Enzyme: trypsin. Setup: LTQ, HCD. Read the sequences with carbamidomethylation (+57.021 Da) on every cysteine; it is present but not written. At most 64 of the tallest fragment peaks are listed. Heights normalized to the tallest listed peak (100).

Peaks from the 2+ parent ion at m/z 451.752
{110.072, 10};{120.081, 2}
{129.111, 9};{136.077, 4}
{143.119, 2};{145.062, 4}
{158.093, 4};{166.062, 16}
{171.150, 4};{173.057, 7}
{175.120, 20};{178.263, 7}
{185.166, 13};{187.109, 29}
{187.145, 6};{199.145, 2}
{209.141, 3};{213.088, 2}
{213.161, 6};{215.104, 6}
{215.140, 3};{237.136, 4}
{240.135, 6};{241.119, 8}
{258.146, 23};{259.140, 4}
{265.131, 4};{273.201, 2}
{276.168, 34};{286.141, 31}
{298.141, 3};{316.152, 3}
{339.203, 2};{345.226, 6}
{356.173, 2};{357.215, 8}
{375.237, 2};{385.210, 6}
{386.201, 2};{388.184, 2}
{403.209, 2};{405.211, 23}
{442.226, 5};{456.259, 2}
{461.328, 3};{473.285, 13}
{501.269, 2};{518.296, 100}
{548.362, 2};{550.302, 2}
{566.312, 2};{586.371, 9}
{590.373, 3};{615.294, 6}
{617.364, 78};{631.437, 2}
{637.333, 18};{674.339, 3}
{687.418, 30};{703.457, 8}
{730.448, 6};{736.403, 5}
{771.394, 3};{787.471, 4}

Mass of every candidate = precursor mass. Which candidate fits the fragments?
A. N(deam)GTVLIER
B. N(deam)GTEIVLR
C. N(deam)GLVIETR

C, peptide N(deam)GLVIETR. The counts of b and y ions that match are 4 for A, 5 for B and 10 for C.

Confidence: 99%
Ions assigned:
a2 145.062
y1-NH3 158.093
b2 173.057
y1 175.120
LV-CO internal 185.166
LV internal 213.161
a3 258.146
y2-NH3 259.140
y2 276.168
b3 286.141
y6-NH3++ 357.215
b4 385.210
y3-NH3 388.184
y3 405.211
y4-NH3 501.269
y4 518.296
y5 617.364
y6 730.448
y7 787.471